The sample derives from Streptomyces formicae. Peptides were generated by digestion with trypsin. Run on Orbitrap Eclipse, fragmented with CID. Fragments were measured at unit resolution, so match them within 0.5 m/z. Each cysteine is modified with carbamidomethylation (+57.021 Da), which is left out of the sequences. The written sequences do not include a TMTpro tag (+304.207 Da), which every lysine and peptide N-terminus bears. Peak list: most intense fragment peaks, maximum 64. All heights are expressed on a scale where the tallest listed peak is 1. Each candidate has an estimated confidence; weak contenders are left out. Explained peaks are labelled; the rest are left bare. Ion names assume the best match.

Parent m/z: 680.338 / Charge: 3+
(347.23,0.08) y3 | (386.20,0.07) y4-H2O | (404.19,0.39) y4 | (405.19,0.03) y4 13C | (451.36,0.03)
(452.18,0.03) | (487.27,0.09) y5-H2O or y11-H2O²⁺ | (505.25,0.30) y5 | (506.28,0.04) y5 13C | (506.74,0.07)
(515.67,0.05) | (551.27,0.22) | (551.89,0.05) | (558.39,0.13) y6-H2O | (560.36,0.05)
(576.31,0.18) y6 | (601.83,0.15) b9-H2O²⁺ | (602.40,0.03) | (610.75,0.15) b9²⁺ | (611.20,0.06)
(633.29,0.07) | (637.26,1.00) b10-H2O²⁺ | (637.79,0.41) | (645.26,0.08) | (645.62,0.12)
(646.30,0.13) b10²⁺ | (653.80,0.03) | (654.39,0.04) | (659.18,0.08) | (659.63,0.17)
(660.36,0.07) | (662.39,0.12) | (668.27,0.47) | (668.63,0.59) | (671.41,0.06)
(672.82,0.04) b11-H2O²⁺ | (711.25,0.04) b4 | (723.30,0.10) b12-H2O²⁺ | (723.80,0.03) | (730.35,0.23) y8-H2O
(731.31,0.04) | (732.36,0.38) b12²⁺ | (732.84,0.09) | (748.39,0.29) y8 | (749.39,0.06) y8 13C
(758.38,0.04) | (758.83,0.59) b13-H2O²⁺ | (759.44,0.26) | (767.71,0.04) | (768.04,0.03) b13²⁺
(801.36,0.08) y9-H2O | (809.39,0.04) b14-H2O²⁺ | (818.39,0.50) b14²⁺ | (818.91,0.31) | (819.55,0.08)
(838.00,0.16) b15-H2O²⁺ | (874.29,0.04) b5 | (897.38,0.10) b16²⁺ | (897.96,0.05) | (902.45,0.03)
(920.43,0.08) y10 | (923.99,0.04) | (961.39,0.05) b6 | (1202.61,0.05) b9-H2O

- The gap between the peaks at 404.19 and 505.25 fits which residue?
  Measured gap 101.06 versus residue mass 101.05: a match to threonine (T).

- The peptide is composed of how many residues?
  18 residues long.

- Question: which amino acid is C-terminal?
  It is arginine (R).

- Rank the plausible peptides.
  FSGDYSSATAATATGTAR
Probability correct: 99%

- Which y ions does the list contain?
  y3, y4, y5, y6, y8 and y10.

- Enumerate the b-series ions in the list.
  b4, b5, b6, b9, b10, b12, b13, b14 and b16.

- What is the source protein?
  Secreted protein (KY5_3790c, A0A291QB71), residues 100 to 117.

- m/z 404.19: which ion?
  The signal at m/z 404.19 corresponds to y4, namely the last 4 residues (GTAR), charge 1+.